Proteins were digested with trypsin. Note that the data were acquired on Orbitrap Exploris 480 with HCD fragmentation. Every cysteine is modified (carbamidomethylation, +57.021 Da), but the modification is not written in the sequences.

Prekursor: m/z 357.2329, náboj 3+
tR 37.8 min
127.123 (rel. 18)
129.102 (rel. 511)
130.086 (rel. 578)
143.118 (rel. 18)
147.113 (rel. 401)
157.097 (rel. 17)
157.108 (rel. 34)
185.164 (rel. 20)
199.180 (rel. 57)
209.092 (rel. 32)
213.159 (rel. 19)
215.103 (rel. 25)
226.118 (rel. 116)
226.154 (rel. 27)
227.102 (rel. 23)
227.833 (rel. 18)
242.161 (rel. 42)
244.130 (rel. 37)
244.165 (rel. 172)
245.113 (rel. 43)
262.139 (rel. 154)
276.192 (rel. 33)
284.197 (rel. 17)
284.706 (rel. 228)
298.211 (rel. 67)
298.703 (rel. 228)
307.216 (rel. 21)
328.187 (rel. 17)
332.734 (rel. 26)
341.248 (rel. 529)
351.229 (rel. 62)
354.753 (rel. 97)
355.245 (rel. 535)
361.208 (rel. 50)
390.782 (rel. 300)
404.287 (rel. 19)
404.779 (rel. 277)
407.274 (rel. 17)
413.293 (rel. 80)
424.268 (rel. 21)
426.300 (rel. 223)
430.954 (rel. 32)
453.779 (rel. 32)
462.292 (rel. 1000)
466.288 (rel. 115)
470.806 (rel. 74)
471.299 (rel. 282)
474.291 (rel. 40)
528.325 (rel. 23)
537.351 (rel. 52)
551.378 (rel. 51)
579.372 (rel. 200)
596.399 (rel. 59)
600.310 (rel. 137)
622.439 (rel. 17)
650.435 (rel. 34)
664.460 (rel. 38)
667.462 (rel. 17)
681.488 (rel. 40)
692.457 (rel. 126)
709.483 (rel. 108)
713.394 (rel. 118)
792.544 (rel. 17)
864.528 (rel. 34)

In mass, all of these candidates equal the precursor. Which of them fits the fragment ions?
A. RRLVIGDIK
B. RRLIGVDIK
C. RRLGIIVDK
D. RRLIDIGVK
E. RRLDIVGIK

Answer C: RRLGIIVDK. Matched ions (b and y): 4 for A, 7 for B, 12 for C, 4 for D and 4 for E.

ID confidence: 0.99
Peak labels:
147.113,y1
262.139,y2
361.208,y3
474.291,y4
157.108,b2++
242.161,b4++
596.399,b5
298.703,b5++
709.483,b6
355.245,b6++
404.779,b7++
462.292,b8++
129.102,y1-H2O
130.086,y1-NH3
244.130,y2-H2O
245.113,y2-NH3
466.288,b4-NH3
579.372,b5-NH3
692.457,b6-NH3
453.779,b8-NH3++
681.488,a6
351.229,prec-H2O+++
185.164,internal IV-CO
213.159,internal IV
215.103,internal VD
284.197,internal LGI
328.187,internal IVD